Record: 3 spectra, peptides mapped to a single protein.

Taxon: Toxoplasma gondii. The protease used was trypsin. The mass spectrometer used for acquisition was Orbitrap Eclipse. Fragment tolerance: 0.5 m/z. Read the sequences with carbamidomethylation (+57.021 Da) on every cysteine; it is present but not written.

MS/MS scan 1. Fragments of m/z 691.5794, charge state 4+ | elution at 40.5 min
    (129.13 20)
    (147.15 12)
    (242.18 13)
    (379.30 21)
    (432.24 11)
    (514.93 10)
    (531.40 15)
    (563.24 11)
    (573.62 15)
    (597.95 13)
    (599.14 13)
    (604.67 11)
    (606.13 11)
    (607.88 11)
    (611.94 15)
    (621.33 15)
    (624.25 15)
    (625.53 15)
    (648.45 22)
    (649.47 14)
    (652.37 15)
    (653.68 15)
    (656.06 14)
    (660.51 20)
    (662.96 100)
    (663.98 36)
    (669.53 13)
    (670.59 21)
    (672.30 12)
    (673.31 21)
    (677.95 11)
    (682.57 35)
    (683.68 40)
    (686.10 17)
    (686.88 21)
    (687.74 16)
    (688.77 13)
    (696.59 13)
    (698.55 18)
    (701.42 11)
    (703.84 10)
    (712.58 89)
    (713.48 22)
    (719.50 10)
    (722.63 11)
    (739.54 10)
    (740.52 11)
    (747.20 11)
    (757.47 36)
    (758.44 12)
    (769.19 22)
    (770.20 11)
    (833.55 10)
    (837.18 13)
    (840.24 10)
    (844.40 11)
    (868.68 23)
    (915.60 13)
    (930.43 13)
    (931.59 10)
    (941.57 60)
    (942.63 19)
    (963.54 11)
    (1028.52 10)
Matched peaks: y4 432.24 | y5 531.40 | b5 624.25 | y6 660.51 | b11^2 662.96 | b12^2 712.58 | y7 757.47 | y7 13C 758.44 | b13^2 769.19 | y8 844.40 | b15^2 868.68 | y9 941.57 | y9 13C 942.63 | y10 1028.52
Ranked matches:
  LGHCRPCADEQVLQASPSPEVAEGR, probability 0.99

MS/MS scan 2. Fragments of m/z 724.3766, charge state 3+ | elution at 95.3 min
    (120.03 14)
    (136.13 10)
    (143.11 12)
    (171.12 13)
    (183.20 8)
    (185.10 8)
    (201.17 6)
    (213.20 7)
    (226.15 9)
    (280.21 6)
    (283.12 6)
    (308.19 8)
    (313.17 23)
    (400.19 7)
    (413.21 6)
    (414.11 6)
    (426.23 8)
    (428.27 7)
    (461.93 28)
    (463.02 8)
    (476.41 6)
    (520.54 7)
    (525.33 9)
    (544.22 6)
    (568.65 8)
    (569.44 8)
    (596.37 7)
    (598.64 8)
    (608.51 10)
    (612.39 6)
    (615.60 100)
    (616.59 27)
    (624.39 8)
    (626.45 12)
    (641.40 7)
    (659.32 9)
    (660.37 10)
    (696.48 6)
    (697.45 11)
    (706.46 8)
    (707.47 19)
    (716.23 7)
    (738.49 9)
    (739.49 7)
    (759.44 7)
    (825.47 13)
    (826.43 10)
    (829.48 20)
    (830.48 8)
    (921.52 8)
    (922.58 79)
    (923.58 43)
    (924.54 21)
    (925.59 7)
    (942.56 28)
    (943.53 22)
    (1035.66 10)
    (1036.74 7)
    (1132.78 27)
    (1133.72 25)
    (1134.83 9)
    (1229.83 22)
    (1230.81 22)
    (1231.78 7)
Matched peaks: immonium F 120.03 | immonium Y 136.13 | a2 143.11 | b2 171.12 | y7^2 413.21 | y8^2 461.93 | y4 476.41 | b11^2 520.54 | b6-18 525.33 | y11^2 615.60 | b8-18 697.45 | y6 738.49 | y7 825.47 | b9 829.48 | b9 13C 830.48 | y8 922.58 | y8 13C 923.58 | b10 942.56 | y9 1035.66 | y9 13C 1036.74 | y10 1132.78 | y11 1229.83
Ranked matches:
  AVLDGSGDNLPPLPSYVFGPR, probability 0.99

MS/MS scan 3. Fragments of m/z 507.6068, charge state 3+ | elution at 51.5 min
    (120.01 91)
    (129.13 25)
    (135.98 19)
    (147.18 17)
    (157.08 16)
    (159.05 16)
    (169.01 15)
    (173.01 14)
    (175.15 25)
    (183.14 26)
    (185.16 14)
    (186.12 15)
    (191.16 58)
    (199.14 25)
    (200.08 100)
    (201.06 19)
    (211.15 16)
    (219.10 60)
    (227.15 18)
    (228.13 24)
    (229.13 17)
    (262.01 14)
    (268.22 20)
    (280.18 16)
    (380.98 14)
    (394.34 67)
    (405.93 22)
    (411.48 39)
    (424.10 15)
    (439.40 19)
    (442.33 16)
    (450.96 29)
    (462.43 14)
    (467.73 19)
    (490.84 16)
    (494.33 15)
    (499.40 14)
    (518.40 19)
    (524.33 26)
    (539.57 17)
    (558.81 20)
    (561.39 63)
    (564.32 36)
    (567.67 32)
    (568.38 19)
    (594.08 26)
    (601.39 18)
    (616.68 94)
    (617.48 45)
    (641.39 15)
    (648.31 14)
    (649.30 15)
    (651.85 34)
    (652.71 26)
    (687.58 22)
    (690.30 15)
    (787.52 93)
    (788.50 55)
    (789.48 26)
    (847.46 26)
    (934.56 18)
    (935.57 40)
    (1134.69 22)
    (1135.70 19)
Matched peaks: immonium F 120.01 | y1-18 157.08 | y1 175.15 | a2 191.16 | b2 219.10 | y6^2 or b8^2 380.98 | y11^3 411.48 | y7^2 424.10 | y8^2 467.73 | y4 518.40 | y9^2 524.33 | y10^2 567.67 | y11^2 616.68 | y12^2 651.85 | y13^2 687.58 | y7 847.46 | y8 934.56 | y10 1134.69 | y10 13C 1135.70
Ranked matches:
  FAAPSLSSLESQKR, probability 0.99

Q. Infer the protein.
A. Transmembrane protein (TGME49_253370, S8GTD8).